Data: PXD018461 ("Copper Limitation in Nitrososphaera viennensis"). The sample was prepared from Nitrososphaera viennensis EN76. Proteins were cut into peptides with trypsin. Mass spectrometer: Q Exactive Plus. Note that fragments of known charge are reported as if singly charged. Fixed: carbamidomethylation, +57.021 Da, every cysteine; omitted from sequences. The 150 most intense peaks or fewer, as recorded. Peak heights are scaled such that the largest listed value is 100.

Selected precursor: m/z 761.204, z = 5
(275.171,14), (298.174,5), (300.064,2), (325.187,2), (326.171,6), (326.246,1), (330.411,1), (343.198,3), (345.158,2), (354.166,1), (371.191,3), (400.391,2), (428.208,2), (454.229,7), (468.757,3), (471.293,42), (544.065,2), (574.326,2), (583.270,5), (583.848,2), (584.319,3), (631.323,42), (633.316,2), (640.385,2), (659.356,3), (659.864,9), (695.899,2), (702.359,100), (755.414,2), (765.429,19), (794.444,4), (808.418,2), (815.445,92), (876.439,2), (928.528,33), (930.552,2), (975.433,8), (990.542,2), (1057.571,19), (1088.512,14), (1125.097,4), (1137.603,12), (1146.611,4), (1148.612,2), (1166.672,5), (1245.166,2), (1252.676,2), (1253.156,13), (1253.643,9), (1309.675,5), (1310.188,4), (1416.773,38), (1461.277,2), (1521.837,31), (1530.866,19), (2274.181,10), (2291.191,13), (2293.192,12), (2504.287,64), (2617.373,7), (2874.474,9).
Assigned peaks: y3 at 275.171; y5 at 471.293; y6 at 631.323; y7 at 702.359; y8 at 815.445; y9 at 928.528; y10 at 1057.571; b7(2+) at 468.757; b11(2+) at 659.356; b12 at 1416.773; b13(2+) at 765.429; b19(2+) at 990.542; b23(2+) at 1146.611; b25 at 2504.287; b26 at 2617.373; b28 at 2874.474; y11-H2O(2+) at 584.319; b23-H2O at 2274.181; b23-H2O(2+) at 1137.603; int(PVGA) at 325.187; int(PDI) at 326.171; int(LAC) at 345.158; int(IQE) at 371.191; int(PDIQ) at 454.229; int(PDIQE) at 583.270; int(PYRFPF) at 808.418
Suggested sequence: KPYRFPFPLGNVLGGGAHAGPGTPDIQEILACPVGAK
Probability correct: 90%
Competing matches: none found
Elemental formula: C174H269N47O47S
Calculated monoisotopic mass: 3800.9825 Da
Share of listed intensity explained: 74%
Bonds covered: 15 of 36
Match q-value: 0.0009
Observed mass: 3800.984 Da
Order not fixed by the main ion series: K1-F7, P8-N11, G14-A19, G20-T23, P24-D25, P33-V34, G35-K37